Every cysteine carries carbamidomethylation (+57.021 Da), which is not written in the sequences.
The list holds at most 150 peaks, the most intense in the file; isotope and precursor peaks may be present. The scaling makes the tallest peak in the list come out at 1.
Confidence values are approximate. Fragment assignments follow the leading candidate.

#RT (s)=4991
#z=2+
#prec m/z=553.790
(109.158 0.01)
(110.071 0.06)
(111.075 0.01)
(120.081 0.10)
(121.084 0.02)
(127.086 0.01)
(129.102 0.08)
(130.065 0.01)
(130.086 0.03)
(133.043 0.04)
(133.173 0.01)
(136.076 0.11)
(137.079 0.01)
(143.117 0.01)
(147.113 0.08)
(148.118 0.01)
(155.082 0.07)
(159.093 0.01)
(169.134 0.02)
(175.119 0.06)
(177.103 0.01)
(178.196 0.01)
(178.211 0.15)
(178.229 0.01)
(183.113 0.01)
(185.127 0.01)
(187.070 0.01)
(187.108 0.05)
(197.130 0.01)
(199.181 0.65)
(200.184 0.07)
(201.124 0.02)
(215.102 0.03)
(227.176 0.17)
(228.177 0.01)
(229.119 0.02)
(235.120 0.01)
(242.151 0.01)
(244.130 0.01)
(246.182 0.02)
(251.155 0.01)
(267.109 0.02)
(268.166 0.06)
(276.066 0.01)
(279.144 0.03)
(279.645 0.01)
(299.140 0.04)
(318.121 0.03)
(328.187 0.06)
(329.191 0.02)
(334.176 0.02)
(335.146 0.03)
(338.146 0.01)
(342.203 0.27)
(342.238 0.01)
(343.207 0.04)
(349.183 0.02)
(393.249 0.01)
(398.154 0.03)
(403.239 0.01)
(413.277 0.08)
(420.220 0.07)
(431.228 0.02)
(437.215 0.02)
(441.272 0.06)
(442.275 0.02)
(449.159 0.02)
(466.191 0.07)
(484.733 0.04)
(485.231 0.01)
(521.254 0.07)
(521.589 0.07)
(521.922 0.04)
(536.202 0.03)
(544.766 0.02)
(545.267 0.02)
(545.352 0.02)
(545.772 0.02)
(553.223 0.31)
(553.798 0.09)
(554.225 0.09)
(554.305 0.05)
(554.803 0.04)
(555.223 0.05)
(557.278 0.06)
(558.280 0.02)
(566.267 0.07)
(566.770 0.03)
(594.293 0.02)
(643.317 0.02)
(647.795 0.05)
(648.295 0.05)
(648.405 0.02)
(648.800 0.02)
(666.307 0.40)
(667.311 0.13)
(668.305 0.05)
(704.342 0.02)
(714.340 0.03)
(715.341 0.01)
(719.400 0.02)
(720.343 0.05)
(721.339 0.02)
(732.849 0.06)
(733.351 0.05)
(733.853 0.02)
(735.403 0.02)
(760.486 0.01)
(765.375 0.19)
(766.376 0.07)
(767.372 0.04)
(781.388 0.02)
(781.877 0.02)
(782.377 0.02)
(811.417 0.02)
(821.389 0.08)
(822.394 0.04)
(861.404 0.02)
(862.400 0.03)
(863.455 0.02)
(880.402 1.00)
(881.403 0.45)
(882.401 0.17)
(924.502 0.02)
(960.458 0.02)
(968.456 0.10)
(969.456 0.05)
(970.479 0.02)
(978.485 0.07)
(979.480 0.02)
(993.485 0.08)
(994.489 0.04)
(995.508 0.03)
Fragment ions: [(133.04, "immonium C(cam)"), (175.12, "y1"), (183.11, "int. IS-H2O"), (187.11, "int. DV-CO"), (199.18, "a2"), (200.18, "a2 13C"), (201.12, "int. IS"), (215.10, "int. DV"), (227.18, "b2"), (228.18, "b2 13C"), (229.12, "int. ID"), (318.12, "y2-NH3"), (328.19, "int. IDV"), (329.19, "int. IDV 13C"), (335.15, "y2"), (342.20, "b3"), (343.21, "b3 13C"), (413.28, "a4"), (441.27, "b4"), (442.28, "b4 13C"), (449.16, "y3-NH3"), (466.19, "y3"), (648.30, "y5-H2O"), (666.31, "y5"), (667.31, "y5 13C"), (765.38, "y6"), (766.38, "y6 13C"), (862.40, "y7-H2O"), (880.40, "y7"), (881.40, "y7 13C"), (882.40, "y7 13C2"), (993.49, "y8"), (994.49, "y8 13C")]
Proposed peptide: LIDVISMCR
Assignment confidence: confident
Mods: only the fixed ones; Chemical formula: C46H83N13O14S2; Calculated monoisotopic mass: 1105.5624 Da; Order not fixed by the main ion series: I5-S6
Likely also present: VPGLYYFTYHASSR/3 at m/z 554.28, with b2 197.13, y3 349.18, y4 420.22, y5 557.28, y6 720.34, y7 821.39, y8 968.46

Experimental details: The origin of the sample is Macaca mulatta. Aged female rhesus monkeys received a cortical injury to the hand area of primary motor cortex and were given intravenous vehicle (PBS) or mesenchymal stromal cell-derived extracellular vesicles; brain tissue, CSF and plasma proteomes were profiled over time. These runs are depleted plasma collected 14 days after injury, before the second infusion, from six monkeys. Recorded for this sample: material: depleted plasma; health: cortical injury of primary motor cortex; time: 14 days after injury (before second infusion). The proteins had been digested by trypsin. The peptide ions were fragmented by HCD; the mass spectrometer was Orbitrap Fusion Lumos.